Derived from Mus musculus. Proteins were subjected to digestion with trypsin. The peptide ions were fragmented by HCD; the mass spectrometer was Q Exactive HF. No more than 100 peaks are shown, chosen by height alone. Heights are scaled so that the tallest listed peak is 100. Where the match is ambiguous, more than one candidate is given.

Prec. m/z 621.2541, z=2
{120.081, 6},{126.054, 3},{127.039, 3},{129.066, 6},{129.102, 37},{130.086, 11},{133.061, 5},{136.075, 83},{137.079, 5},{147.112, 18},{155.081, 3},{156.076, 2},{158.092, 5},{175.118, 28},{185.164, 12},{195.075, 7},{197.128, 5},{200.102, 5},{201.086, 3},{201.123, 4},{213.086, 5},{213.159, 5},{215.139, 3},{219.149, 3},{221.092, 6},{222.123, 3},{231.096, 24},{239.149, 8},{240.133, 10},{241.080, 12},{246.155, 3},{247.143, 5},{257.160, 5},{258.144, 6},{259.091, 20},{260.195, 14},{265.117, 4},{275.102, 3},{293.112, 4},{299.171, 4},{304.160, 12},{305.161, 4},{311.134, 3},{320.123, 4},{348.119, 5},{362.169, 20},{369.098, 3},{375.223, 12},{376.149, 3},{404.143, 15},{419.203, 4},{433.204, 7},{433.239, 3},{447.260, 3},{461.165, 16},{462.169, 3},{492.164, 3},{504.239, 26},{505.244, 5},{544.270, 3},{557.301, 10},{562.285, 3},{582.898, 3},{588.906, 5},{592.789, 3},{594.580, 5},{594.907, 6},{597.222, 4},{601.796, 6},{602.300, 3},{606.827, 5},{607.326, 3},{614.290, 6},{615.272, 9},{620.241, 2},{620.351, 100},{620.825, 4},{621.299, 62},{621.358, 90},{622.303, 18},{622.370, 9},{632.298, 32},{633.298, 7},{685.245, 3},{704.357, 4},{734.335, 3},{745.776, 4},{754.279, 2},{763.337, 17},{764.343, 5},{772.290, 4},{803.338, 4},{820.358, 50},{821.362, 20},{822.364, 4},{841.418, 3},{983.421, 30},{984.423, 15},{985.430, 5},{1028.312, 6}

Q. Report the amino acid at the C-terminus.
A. Residue: arginine (R).

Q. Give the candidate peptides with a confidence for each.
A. EEYGMQAEER
How sure: 99%
Other possibilities: none

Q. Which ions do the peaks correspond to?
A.
175.118	y(1)
304.160	y(2)
433.204	y(3)
504.239	y(4)
632.298	y(5)
763.337	y(6)
820.358	y(7)
983.421	y(8)
259.091	b(2)
158.092	y(1)-17
614.290	y(5)-18
615.272	y(5)-17
803.338	y(7)-17
241.080	b(2)-18
404.143	b(3)-18
461.165	b(4)-18
231.096	a(2)
200.102	int QA
201.086	int AE
221.092	int YG
265.117	int EY-28
275.102	int EY-18
293.112	int EY
136.075	imm Y
137.079	imm Y isotope
305.161	y(2) isotope
462.169	b(4)-18 isotope
505.244	y(4) isotope
633.298	y(5) isotope
764.343	y(6) isotope
821.362	y(7) isotope
822.364	y(7) 2nd isotope
984.423	y(8) isotope
985.430	y(8) 2nd isotope

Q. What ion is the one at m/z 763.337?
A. The peak at m/z 763.337 comes from y(6), that is, the last 6 residues (MQAEER), charge 1+.

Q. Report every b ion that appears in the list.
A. b2.